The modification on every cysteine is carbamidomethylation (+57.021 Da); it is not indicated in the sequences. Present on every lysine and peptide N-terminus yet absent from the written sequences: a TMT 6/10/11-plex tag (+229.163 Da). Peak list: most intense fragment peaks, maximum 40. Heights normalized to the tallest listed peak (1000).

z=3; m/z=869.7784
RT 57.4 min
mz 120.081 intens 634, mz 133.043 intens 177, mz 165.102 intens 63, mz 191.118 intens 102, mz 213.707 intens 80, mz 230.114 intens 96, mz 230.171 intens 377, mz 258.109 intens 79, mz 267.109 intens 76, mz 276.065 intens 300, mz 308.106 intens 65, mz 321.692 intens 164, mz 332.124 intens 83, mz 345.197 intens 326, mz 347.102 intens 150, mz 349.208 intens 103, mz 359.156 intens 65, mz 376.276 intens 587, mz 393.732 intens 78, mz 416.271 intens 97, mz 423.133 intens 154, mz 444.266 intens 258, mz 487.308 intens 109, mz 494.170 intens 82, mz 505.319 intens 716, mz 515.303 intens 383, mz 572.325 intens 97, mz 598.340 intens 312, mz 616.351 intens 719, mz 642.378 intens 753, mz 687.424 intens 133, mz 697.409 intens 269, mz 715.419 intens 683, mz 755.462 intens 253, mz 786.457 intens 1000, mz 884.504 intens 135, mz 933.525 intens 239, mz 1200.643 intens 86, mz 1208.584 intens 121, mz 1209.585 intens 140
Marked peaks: 376.276 y1 +K, 505.319 y2 +E, 642.378 y3 +H, 321.692 y3++, 755.462 y4 +I, 884.504 y5 +E, 1200.643 y8 +STQ, 345.197 b1 +D, 444.266 b2 +V, 515.303 b3 +A, 616.351 b4 +T, 715.419 b5 +V, 786.457 b6 +A, 933.525 b7 +F, 1208.584 b9 +CD, 598.340 b4-H2O, 697.409 b5-H2O, 416.271 a2, 487.308 a3, 687.424 a5, 230.114 internal TQ, 258.109 internal QE, 267.109 internal HE, 276.065 internal CD, 308.106 internal FC, 347.102 internal CDA, 359.156 internal TQE, 423.133 internal FCD, 494.170 internal AFCD, 120.081 F immonium, 133.043 C(cam) immonium, 230.171 tag ion, 1209.585 b9 M+1
Plausible peptides:
- DVATVAFCDAQSTQEIHEK (prob. 99%)
PTMs: only the fixed ones | Calculated monoisotopic mass: 2606.3052 Da | Precursor error: +3.1 ppm | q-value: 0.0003 | Protein match: C-terminal-binding protein 1 (Ctbp1, O88712) | Residues whose order the peaks leave open: C8-D9, A10-Q11, S12-Q14

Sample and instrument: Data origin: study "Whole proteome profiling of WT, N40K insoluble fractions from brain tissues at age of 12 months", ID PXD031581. The material is from Mus musculus. The sample: run type: fraction series; material: hippocampus; time: 12 months of age; extract: RIPA-insoluble fraction (8 M urea, 2% SDS); tmt mix: wild type and N40K transgenic; fraction: 34. For digestion, trypsin was used. Tandem mass spectra were obtained on Q Exactive HF by means of HCD fragmentation.